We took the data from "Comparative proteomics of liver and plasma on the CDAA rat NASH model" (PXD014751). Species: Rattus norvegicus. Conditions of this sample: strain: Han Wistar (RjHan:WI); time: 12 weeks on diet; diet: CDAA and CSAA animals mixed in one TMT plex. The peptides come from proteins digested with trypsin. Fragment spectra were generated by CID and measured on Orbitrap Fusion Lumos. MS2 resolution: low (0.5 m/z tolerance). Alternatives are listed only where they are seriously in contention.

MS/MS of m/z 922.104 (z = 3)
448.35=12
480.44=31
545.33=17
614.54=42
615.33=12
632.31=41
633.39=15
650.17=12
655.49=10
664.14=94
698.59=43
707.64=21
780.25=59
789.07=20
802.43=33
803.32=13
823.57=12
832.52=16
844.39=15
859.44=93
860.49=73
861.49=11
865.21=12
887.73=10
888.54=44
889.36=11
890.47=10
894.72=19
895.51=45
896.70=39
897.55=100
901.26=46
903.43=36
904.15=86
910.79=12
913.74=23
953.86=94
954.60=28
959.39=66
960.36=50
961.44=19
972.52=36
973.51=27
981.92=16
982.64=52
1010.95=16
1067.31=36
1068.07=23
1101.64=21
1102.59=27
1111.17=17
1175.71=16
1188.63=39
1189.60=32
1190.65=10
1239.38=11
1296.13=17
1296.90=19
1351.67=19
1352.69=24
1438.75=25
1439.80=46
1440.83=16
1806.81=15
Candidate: (+229.16)-NM(+15.99)SHEDPGNVSYSEIGGLSEQIR
Posterior probability: 99%
Modified residues: a TMT 6/10/11-plex tag on the N-terminus and oxidation on M2 | Molecular formula: C112[13C]4H183N32[15N]O43S | Theoretical neutral mass: 2763.2973 Da | Explained intensity: 46% | Backbone bonds with an ion: 14 of 22 | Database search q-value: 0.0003 | Protein's organism: Rattus norvegicus | Observed mass: 2763.290 Da | Stretches of unproven order: N1-E5, P7-N9, E20-Q21, I22-R23
Labelled peaks: {"b15^2": 953.86, "y8": 859.44, "b6": 959.39, "b6 M+1": 960.36, "b9^2": 614.54, "y5": 632.31, "y11": 1188.63, "y9": 972.52, "b18^2": 1067.31, "y17^2": 903.43, "y7": 802.43, "y11 M+1": 1189.60, "b6^2": 480.44, "y9-18": 954.60, "y9 M+1": 973.51, "y13": 1438.75, "b11^2": 707.64, "y10 or b19-18^2": 1101.64, "b12^2": 789.07, "y12": 1351.67, "y4": 545.33, "b13^2": 832.52, "b17^2": 1010.95, "b16^2": 981.92, "b5": 844.39, "y5 M+1": 633.39, "y7 M+1": 803.32, "b13-18^2": 823.57, "b21^2": 1239.38}